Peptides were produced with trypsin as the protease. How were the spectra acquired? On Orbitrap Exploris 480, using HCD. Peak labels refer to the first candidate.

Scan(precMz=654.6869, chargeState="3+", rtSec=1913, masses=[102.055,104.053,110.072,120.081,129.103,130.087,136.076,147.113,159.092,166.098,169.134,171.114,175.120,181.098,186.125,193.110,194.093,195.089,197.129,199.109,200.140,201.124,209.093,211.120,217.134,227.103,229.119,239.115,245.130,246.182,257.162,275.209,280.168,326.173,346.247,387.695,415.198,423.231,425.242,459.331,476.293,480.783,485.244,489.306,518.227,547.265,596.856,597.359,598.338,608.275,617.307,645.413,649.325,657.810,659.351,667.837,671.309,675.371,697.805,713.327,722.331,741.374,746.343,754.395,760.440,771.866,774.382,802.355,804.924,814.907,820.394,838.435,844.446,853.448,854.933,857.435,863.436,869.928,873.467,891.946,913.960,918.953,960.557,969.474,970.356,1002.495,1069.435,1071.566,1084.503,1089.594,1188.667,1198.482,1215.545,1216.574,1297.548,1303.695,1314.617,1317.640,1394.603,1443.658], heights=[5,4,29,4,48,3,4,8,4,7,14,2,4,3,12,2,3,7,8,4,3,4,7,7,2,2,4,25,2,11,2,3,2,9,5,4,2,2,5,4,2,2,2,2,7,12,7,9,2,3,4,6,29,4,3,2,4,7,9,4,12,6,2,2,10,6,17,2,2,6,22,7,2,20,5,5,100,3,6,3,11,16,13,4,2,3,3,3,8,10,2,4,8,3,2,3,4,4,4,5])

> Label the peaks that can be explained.
129.103  y1-H2O
853.448  y15^2+
774.382  b8
960.557  y8
760.440  y6
1089.594  y9
147.113  y1
645.413  y5
102.055  imm(E)
346.247  y3
120.081  imm(F)
159.092  imm(W)
387.695  b8^2+
459.331  y4
1317.640  b13
275.209  y2
130.087  y1-NH3
659.351  b7
1002.495  b10
1303.695  y11
257.162  b3
804.924  y14^2+
1188.667  y10
844.446  y15-H2O^2+
480.783  y8^2+
754.395  y13^2+

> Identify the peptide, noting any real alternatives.
AGKPTGFDVESLDWIAKK (near certain)
Likely co-fragmented peptide: EPVPVEVMDMYGEKDVK (3+), giving b2 227.103, y2 246.182, b3 326.173, y4 489.306, y6 675.371, y7 838.435, y8 969.474, y9 1084.503, y10 1215.545, y11 1314.617, y12 1443.658